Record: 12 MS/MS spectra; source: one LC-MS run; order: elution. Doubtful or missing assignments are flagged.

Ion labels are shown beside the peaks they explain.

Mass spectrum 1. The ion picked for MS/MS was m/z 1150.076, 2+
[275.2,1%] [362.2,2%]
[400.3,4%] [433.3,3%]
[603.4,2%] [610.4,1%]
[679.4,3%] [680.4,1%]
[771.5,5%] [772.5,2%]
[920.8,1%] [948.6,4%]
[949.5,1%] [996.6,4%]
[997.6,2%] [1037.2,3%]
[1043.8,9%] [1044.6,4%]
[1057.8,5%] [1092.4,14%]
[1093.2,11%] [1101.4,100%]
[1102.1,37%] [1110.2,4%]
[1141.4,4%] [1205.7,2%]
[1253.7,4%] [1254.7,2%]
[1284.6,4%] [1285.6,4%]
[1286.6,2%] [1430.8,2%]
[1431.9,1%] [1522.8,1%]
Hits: no confident match

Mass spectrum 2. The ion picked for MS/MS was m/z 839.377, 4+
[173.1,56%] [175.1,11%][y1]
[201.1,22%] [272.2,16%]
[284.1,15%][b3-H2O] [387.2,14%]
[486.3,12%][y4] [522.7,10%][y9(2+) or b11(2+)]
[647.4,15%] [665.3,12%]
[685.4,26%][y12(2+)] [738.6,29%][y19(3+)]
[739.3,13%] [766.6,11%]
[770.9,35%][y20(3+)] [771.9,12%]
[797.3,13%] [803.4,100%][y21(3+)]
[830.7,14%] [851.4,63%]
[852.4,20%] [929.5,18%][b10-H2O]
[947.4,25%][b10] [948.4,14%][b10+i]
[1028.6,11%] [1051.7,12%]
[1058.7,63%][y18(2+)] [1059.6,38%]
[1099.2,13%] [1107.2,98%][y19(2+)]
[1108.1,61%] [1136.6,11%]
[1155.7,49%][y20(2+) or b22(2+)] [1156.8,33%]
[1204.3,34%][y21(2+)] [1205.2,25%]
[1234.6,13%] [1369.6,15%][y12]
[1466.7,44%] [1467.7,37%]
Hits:
  STLGDAEASDPPPPYSDFHPNNQESTLSHSR selected as M+1 (prob. 45%)
  anything else (prob. 55%)

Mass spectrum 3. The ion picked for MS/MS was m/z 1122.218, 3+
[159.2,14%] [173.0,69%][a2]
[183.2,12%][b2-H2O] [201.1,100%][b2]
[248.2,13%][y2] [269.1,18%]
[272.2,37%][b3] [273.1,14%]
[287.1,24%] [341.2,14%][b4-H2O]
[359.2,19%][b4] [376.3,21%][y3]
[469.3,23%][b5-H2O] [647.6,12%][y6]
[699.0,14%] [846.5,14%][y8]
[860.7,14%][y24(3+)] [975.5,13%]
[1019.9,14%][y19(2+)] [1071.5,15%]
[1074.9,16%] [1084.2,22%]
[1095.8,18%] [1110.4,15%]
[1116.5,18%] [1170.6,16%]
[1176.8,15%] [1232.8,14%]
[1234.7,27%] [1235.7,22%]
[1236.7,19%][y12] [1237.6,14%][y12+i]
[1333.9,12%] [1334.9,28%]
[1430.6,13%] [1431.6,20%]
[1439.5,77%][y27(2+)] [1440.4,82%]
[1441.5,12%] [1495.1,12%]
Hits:
  TVASQPISTQTLVEGENDEQSSTDQASAIKTK selected as M+1 (prob. 75%)
  TVASQPISTQTLVEGENDEQ(+0.98)SSTDQASAIKTK (prob. 10%)
  anything else (prob. 15%)
The 1 Da shift has two readings: isotope or deamidation.

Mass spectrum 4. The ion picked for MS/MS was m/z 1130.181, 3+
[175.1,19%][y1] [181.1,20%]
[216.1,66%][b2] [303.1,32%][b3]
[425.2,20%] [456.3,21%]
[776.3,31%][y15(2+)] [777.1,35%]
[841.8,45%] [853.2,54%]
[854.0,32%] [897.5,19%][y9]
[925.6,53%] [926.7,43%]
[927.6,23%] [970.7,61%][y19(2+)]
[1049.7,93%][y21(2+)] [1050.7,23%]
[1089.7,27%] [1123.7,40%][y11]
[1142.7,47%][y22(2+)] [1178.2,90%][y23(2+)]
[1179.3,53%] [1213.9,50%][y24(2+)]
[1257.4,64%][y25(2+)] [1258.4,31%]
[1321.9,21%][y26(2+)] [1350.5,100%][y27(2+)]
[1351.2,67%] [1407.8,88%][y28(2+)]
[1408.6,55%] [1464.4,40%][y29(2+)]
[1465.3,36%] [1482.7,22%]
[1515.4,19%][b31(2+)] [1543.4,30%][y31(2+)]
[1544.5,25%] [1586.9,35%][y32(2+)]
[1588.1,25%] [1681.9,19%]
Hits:
  SQSGTLDGESAAWSASGEDSRGQPEGPLPSSSPR selected as M+1 (prob. 65%)
  SQSGTLDGESAAWSASGEDSRGQ(+0.98)PEGPLPSSSPR (prob. 20%)
  anything else (prob. 15%)
The 1 Da shift has two readings: isotope or deamidation.

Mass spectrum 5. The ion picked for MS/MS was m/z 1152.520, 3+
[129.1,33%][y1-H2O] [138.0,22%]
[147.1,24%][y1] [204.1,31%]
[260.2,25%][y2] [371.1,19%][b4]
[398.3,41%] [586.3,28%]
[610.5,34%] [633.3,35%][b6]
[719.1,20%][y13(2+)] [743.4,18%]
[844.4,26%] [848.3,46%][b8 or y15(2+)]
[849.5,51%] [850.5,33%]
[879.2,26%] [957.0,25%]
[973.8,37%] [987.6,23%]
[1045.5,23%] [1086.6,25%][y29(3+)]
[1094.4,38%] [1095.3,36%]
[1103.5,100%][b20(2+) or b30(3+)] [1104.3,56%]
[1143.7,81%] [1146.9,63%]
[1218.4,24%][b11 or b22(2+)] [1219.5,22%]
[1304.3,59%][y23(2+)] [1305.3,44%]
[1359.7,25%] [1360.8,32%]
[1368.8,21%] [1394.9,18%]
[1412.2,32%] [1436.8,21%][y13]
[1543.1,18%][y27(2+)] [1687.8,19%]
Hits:
  PTGDFDSKPSWADQVEEEGEDDKCVTSELLK selected as M+1 (prob. 40%)
  PTGDFDSKPSWADQ[+0.9840]VEEEGEDDKCVTSELLK (prob. 25%)
  anything else (prob. 35%)
The 1 Da shift has two readings: isotope or deamidation.

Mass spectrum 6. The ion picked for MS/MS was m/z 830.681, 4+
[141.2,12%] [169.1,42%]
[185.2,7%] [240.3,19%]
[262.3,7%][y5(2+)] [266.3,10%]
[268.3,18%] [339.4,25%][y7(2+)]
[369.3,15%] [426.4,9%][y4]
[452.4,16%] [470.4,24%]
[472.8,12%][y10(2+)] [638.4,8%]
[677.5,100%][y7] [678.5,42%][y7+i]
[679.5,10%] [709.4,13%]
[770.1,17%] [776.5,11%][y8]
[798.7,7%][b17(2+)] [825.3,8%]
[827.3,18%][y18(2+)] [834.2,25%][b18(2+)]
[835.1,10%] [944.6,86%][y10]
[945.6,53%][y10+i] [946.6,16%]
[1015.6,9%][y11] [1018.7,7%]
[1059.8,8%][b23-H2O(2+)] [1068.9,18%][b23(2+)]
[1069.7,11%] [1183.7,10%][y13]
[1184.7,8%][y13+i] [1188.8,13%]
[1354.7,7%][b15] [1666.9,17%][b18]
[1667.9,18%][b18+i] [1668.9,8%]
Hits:
  GAPSPGVLGPHASEPQLAPPACTPAAPAVPGPPGPR selected as M+1 (prob. 80%)
  GAPSPGVLGPHASEPQ[+0.9840]LAPPACTPAAPAVPGPPGPR (prob. 5%)
The 1 Da shift has two readings: isotope or deamidation.

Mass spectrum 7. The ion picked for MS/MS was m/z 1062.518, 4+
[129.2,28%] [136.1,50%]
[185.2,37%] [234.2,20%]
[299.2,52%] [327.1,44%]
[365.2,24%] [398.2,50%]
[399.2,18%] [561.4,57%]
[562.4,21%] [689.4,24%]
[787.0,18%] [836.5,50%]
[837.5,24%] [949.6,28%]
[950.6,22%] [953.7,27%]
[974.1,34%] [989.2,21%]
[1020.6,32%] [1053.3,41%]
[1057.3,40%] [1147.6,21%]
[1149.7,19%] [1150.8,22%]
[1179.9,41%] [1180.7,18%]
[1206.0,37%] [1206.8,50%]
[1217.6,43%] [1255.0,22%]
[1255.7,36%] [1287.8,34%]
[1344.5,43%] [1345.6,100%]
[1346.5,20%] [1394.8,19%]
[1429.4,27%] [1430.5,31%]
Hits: not identified

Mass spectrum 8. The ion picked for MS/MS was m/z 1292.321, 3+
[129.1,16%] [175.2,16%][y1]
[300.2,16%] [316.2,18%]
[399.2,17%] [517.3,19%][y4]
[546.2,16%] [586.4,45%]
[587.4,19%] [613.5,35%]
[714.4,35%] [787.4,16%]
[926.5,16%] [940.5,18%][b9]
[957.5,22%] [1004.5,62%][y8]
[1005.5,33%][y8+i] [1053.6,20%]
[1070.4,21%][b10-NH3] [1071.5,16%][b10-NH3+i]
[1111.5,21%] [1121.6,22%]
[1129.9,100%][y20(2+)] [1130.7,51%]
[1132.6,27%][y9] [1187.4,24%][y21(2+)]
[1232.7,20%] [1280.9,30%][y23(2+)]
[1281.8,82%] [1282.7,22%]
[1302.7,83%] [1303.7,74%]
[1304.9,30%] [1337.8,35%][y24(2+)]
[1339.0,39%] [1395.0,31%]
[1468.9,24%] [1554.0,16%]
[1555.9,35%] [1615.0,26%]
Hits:
  ILQGNENGNFIISTDPNTNEGVLCVVKPLNYEVNR selected as M+1 (prob. 75%)
  anything else (prob. 25%)

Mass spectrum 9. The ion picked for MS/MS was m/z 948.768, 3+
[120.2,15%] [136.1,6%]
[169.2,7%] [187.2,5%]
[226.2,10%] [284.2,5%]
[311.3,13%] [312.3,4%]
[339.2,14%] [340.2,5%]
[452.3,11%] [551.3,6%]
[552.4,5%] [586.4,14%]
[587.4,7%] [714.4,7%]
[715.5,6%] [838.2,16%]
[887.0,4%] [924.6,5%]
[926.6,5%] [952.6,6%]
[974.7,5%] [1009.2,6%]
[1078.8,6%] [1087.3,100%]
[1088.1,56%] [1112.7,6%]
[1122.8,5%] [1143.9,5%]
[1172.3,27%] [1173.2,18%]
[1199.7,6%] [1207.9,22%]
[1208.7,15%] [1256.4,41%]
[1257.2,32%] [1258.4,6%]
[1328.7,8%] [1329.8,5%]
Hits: unknown

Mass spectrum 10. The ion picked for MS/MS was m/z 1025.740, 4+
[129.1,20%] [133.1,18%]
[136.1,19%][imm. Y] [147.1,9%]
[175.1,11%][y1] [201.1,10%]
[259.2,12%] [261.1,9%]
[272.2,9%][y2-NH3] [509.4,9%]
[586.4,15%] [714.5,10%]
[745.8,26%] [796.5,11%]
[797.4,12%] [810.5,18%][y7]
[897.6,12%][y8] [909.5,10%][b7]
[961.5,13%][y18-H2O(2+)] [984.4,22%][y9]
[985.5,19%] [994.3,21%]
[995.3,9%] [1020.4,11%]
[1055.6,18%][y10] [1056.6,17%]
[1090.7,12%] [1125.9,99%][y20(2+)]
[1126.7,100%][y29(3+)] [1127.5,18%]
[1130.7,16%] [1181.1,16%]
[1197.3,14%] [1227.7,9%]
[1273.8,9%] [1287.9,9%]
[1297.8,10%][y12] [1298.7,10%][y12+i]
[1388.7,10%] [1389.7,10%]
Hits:
  KGFDFQWPQPDKPMFFYVTQGQEEIASSGTSYLNR selected as M+1 (prob. 85%)
  anything else (prob. 15%)

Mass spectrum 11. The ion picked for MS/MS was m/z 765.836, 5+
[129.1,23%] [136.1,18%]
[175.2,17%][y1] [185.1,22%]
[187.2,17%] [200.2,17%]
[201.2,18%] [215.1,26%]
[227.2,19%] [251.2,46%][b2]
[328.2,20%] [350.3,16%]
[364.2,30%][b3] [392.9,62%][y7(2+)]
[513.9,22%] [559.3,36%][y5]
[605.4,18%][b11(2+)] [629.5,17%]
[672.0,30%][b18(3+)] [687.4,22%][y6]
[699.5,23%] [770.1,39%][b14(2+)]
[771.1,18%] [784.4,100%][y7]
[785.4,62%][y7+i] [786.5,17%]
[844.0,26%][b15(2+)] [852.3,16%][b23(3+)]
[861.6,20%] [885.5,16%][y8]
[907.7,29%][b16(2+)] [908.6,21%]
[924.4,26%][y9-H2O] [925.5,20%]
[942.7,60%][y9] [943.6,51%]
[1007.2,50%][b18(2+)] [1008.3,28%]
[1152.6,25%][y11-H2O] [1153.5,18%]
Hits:
  LHLLSVLKHPASLEFQAQITTLLVDLGTPQAEIAR selected as M+2 (prob. 90%)

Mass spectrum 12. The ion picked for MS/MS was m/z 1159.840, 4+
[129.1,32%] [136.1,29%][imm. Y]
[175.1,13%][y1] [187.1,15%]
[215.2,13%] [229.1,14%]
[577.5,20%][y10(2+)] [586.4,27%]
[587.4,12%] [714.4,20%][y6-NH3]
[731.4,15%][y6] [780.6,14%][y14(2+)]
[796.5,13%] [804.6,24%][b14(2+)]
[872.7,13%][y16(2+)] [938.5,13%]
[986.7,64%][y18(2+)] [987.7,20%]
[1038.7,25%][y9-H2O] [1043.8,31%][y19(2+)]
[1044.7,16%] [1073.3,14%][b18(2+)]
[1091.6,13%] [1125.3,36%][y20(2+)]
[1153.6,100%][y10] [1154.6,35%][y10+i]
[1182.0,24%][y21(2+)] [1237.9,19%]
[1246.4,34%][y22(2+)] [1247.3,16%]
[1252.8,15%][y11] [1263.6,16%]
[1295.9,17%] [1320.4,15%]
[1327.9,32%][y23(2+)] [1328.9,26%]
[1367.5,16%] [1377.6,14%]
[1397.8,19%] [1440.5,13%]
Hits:
  VTEGGEPYRLYNLDVFQYELYNPMALYGSVPVLLAHNPHR selected as M+1 (prob. 80%)
  anything else (prob. 20%)

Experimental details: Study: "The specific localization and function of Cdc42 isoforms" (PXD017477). Taxon: Homo sapiens. The study asks whether the two splice isoforms of CDC42, the ubiquitous (CDC42u) and the brain isoform (CDC42b), bind different partners. GFP-tagged constitutively active forms of each isoform, and a GFP-only control, were expressed in HEK cells and pulled down with GFP-Trap beads. Co-precipitated proteins were identified by LC-MS/MS with 4 replicates per condition. Sample conditions: strain: HEK; material: cell lysate; extract: GFP-Trap immunoprecipitation, on-bead trypsin/LysC digest; time: 2 days after transfection. Protein cleavage by trypsin. The measurements used Orbitrap Fusion as the mass spectrometer and HCD for fragmentation. The fragment scans are low resolution (about ±0.5 m/z).